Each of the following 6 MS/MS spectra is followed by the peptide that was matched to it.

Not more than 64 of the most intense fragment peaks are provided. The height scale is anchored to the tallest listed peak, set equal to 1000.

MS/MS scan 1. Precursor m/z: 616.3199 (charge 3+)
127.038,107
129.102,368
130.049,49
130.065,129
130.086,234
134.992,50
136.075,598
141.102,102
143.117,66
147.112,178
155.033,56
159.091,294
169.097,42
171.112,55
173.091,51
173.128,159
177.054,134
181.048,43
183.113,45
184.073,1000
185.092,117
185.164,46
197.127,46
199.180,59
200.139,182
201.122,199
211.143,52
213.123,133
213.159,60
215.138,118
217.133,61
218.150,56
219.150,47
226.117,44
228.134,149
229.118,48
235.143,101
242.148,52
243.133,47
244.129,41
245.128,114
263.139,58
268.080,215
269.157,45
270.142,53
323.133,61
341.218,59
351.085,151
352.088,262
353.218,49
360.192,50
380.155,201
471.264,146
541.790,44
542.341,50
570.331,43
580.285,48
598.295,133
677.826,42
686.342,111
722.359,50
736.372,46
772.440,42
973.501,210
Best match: RVGGTVTTSNHFNAWAK as its M+1 isotope
Assignment confidence: 0.99
Matched peaks: 147.112 = y1 | 218.150 = y2 | 736.372 = y6 | 471.264 = b5 | 570.331 = b6 | 772.440 = b8 | 973.501 = b10 | 686.342 = b13++ | 129.102 = y1-H2O | 130.086 = y1-NH3 | 200.139 = y2-H2O | 201.122 = y2-NH3 | 677.826 = b13-NH3++ | 542.341 = a6 | 159.091 = imm(W)

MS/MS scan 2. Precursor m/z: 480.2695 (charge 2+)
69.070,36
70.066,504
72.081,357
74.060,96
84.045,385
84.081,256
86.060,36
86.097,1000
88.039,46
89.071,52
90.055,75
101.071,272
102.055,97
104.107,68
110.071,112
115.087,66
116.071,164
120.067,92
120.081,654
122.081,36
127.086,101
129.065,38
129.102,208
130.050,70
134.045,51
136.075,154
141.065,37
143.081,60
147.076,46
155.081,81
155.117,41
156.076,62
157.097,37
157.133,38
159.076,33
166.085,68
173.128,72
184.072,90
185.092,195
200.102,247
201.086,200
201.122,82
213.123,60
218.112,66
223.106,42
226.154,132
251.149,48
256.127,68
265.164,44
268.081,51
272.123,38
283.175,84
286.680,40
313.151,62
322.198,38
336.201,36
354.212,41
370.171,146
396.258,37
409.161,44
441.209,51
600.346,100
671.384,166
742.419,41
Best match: GPKLGFAAQA
Assignment confidence: 0.90
Matched peaks: 90.055 = y1 | 218.112 = y2 | 155.081 = b2 | 283.175 = b3 | 396.258 = b4 | 600.346 = b6 | 671.384 = b7 | 742.419 = b8 | 200.102 = y2-H2O | 201.086 = y2-NH3 | 272.123 = y3-NH3 | 265.164 = b3-H2O | 127.086 = a2 | 115.087 = AA-CO internal | 143.081 = AA internal | 226.154 = PK internal | 70.066 = imm(P) | 84.045 = imm(Q-NH3) | 84.081 = imm(K-NH3) | 86.097 = imm(L/I) | 101.071 = imm(Q) | 120.081 = imm(F)

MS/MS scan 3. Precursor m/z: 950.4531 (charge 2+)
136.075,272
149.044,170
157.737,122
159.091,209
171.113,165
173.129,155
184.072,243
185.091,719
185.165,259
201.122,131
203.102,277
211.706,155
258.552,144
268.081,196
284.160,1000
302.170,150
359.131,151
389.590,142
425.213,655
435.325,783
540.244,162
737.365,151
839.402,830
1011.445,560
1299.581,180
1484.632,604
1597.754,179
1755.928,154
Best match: TTVLGETWGDWIDRSY as its M+1 isotope
Assignment confidence: 0.90
Matched peaks: 425.213 = y3 | 540.244 = y4 | 839.402 = y6 | 1011.445 = y8 | 1484.632 = y12 | 1597.754 = y13 | 203.102 = b2 | 302.170 = b3 | 185.091 = b2-H2O | 284.160 = b3-H2O | 171.113 = LG internal | 173.129 = TV-CO internal | 201.122 = TV internal | 359.131 = WGD internal | 136.075 = imm(Y) | 159.091 = imm(W)

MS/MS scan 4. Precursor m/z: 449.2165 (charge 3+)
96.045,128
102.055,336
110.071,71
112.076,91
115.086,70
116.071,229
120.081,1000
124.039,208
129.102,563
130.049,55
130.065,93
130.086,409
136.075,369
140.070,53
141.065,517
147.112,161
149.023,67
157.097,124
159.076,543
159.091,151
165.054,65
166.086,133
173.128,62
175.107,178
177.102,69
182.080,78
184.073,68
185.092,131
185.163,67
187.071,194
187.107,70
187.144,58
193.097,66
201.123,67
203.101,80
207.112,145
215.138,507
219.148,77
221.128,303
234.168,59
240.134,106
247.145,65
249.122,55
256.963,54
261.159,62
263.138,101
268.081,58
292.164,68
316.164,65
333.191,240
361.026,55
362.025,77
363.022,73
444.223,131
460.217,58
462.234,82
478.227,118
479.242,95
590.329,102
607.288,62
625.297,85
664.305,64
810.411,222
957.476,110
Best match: GETTFGYKEWK
Assignment confidence: 0.99
Matched peaks: 147.112 = y1 | 333.191 = y2 | 462.234 = y3 | 590.329 = y4 | 810.411 = y6 | 957.476 = y7 | 479.242 = y7++ | 187.071 = b2 | 129.102 = y1-H2O | 130.086 = y1-NH3 | 316.164 = y2-NH3 | 444.223 = y3-H2O | 159.076 = a2 | 478.227 = GYKE internal | 607.288 = YKEW internal | 102.055 = imm(E) | 120.081 = imm(F) | 136.075 = imm(Y) | 159.091 = imm(W)

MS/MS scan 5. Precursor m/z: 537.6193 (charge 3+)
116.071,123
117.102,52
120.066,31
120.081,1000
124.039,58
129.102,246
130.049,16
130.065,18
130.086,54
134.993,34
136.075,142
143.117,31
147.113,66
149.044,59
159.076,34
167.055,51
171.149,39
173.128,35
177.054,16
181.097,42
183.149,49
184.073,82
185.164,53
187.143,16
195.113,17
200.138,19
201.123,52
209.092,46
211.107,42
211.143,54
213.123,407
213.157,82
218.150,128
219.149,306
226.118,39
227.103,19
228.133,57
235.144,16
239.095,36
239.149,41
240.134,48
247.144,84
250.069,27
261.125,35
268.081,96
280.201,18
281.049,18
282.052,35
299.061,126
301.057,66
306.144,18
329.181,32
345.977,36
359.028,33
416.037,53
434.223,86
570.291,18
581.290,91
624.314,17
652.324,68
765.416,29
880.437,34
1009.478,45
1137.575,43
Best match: FVVQKEDLAFSEAK
Assignment confidence: 0.99
Matched peaks: 147.113 = y1 | 218.150 = y2 | 434.223 = y4 | 581.290 = y5 | 652.324 = y6 | 765.416 = y7 | 880.437 = y8 | 1009.478 = y9 | 1137.575 = y10 | 247.144 = b2 | 129.102 = y1-H2O | 130.086 = y1-NH3 | 200.138 = y2-H2O | 201.123 = y2-NH3 | 329.181 = y3-H2O | 624.314 = b11-NH3++ | 219.149 = a2 | 228.133 = VQ internal | 306.144 = AFS internal | 120.081 = imm(F)

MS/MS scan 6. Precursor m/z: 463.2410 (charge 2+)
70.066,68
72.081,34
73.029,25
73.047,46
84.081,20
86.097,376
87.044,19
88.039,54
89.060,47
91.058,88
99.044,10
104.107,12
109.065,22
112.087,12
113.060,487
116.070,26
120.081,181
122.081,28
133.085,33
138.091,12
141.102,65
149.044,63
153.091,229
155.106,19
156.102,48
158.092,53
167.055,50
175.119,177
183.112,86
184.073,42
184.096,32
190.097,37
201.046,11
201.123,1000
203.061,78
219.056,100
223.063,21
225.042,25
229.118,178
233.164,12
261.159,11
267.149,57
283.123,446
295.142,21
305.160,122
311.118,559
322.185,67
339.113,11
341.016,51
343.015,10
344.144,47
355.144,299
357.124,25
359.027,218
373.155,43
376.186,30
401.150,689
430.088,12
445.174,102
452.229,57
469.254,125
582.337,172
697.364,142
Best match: DLDLFFR
Assignment confidence: 0.98
Matched peaks: 175.119 = y1 | 322.185 = y2 | 469.254 = y3 | 582.337 = y4 | 697.364 = y5 | 229.118 = b2 | 344.144 = b3 | 158.092 = y1-NH3 | 305.160 = y2-NH3 | 452.229 = y3-NH3 | 88.039 = a1 | 201.123 = a2 | 376.186 = DLF internal | 86.097 = imm(L/I) | 112.087 = imm(R-NH3) | 120.081 = imm(F)

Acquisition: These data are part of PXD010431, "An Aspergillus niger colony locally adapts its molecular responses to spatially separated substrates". Material from Aspergillus niger was analysed. The sample: extract: tryptic peptides. enzyme=trypsin. What were the spectra measured on? Q Exactive.